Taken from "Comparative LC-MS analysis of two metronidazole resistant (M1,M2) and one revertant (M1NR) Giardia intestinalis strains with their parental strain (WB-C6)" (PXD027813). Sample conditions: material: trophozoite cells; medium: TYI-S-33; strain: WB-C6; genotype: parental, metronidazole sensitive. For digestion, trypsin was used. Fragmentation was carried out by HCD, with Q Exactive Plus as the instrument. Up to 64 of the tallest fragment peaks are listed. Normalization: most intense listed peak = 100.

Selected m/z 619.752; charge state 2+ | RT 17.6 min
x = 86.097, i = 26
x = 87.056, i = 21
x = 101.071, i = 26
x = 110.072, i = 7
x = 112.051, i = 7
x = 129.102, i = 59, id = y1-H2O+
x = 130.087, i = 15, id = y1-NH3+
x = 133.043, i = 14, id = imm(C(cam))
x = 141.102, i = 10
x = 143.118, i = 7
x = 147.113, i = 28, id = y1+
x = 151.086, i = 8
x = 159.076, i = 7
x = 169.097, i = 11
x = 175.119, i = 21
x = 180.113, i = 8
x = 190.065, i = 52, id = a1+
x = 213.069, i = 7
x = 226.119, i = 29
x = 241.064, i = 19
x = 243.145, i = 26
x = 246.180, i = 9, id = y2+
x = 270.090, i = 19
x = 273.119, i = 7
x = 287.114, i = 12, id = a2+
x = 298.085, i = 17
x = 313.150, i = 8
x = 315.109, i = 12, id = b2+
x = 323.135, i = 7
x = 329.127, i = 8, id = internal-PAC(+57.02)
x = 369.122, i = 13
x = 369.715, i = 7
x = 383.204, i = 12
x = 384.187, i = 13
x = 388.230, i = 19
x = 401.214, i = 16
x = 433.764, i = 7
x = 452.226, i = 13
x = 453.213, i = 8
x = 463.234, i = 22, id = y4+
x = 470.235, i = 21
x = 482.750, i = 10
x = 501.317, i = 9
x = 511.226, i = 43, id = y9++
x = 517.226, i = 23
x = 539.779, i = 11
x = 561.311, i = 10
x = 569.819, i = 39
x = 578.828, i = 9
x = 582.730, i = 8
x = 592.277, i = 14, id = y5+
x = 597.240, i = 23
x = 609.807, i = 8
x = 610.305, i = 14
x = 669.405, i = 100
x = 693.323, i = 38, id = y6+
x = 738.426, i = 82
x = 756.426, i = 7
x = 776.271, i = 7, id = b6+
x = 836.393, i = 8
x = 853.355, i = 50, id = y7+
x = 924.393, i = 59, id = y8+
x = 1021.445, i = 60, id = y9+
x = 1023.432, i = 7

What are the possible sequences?
(+57.02)-C(+57.02)PAC(+57.02)TEGC(+57.02)VK
Estimated confidence: strong

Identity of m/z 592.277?
That's y5+ at m/z 592.277, in other words the last 5 residues (EGCVK), charge 1+.

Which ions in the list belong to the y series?
y1, y2, y4, y5, y6, y7, y8 and y9.

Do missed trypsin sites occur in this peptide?
Zero.

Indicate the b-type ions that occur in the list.
b2 and b6.